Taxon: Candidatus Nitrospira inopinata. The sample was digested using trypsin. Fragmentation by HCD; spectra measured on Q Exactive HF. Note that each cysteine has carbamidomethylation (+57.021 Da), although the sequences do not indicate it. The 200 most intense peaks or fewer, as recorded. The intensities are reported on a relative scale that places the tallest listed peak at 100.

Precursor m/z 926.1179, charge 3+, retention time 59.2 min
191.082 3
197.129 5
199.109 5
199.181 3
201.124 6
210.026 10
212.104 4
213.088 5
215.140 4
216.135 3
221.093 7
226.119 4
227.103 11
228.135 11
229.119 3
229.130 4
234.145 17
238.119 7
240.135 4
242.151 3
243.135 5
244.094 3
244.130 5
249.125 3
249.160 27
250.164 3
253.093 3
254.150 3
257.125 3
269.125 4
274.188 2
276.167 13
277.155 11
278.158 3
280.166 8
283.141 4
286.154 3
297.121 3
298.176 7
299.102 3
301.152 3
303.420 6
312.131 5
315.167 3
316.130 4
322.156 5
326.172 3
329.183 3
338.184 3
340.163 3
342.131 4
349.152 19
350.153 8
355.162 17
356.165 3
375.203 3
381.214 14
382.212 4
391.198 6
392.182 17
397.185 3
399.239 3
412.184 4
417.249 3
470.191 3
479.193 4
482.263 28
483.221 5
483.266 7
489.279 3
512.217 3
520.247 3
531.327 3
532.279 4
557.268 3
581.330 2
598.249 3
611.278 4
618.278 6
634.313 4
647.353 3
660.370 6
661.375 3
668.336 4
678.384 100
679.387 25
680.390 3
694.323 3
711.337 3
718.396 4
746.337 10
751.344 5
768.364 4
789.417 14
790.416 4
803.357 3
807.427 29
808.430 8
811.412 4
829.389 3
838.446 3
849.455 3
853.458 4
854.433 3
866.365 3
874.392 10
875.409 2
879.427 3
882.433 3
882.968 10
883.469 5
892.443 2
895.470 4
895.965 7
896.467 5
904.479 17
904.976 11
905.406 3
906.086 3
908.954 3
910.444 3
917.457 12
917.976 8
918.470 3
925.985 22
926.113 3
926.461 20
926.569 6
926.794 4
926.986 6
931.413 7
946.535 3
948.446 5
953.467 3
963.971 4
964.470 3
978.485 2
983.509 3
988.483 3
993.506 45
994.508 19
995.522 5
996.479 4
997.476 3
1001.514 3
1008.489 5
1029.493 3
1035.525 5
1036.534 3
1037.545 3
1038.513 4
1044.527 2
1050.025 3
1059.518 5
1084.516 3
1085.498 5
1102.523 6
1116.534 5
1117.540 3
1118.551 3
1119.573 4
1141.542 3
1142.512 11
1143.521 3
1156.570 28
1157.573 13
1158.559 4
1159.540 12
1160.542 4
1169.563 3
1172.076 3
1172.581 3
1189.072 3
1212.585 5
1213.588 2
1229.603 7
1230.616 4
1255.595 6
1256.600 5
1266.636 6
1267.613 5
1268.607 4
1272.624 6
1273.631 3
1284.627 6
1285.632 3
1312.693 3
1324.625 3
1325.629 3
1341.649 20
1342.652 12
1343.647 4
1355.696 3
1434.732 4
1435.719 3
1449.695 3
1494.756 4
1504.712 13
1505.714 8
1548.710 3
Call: YLDPEQGAGK[Carbamyl]GIYGQYWEPVTFSK
Reliability: strong
Runners-up: none in contention
Modified residues: carbamylation on K10
Elemental formula: C129H182N30O39
Calculated mass: 2775.3180 Da
Neutral mass: 2775.332 Da
Fragment matches:
197.129  internal-PV
199.109  internal-PE-CO
201.124  internal-VT
213.088  internal-DP
216.135  y2-H2O+
221.093  internal-YG
227.103  internal-PE
229.119  internal-LD
229.130  internal-GK[Carbamyl]
234.145  y2+
249.125  internal-TF
249.160  a2+
250.164  a2+ isotope
257.125  internal-QGA
277.155  b2+
278.158  b2+ isotope
280.166  internal-PVT-H2O
286.154  internal-GK[Carbamyl]G
298.176  internal-PVT
316.130  internal-WE
322.156  internal-YW-CO
326.172  internal-LDP
342.131  internal-DPE
349.152  internal-YGQ
350.153  internal-YW
355.162  internal-PEQ
356.165  internal-PEQ isotope
381.214  y3+
391.198  internal-GIYG
392.182  b3+
399.239  internal-GK[Carbamyl]GI
412.184  internal-PEQG
470.191  internal-DPEQ
479.193  internal-YWE
482.263  y4+
483.221  internal-PEQGA
483.266  y4+ isotope
512.217  internal-YGQY
532.279  internal-PVTFS
581.330  y5+
618.278  b5+
660.370  y6-H2O+
661.375  y6-H2O+ isotope
678.384  y6+
679.387  y6+ isotope
680.390  y6+ 2nd isotope
746.337  b6+
789.417  y7-H2O+
790.416  y7-H2O+ isotope
803.357  b7+
807.427  y7+
808.430  y7+ isotope
874.392  b8+
926.113  precursor+++
931.413  b9+
978.485  y17-H2O++
993.506  y8+
994.508  y8+ isotope
1084.516  b10-H2O+
1085.498  b10-NH3+
1102.523  b10+
1142.512  b11-NH3+
1143.521  b11-NH3+ isotope
1156.570  y9+
1157.573  y9+ isotope
1159.540  b11+
1160.542  b11+ isotope
1255.595  b12-NH3+
1256.600  b12-NH3+ isotope
1267.613  y10-NH3+
1268.607  y10-NH3+ isotope
1272.624  b12+
1273.631  b12+ isotope
1284.627  y10+
1285.632  y10+ isotope
1324.625  y11-NH3+
1325.629  y11-NH3+ isotope
1341.649  y11+
1342.652  y11+ isotope
1343.647  y11+ 2nd isotope
1504.712  y12+
1505.714  y12+ isotope